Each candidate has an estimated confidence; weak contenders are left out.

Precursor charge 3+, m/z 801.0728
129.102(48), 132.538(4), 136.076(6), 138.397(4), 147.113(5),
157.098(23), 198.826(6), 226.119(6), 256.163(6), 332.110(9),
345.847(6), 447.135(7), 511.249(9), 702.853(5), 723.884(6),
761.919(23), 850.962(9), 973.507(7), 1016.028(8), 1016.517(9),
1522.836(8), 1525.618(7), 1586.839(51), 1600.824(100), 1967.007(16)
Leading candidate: GVVDSEDLPLNISREM(ox)LQQNK 0.90
Modifications: oxidation on M16
Molecular formula: C100H169N29O37S
Precursor error: +0.5 ppm
Explained intensity: 41%
Bond coverage: 4 of 20
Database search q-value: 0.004
Measured neutral mass: 2400.197 Da
Fragment annotation:
ion	m/z
a2	129.102
y1	147.113
b2	157.098
b3	256.163
internal DSE	332.110
internal DSED	447.135
y13-CH4SO	1522.836
y13	1586.839

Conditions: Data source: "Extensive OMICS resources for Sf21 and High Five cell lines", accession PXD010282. Species in the dataset: Spodoptera frugiperda and Trichoplusia ni. The sample: strain: High Five; material: cells; extract: tryptic peptides, high pH reversed-phase prefractionated; method: MaxQuant Andromeda peak list, HCD FTMS. Proteolysis: trypsin. Fragment m/z values are singly charged equivalents where a charge could be assigned, and as recorded otherwise.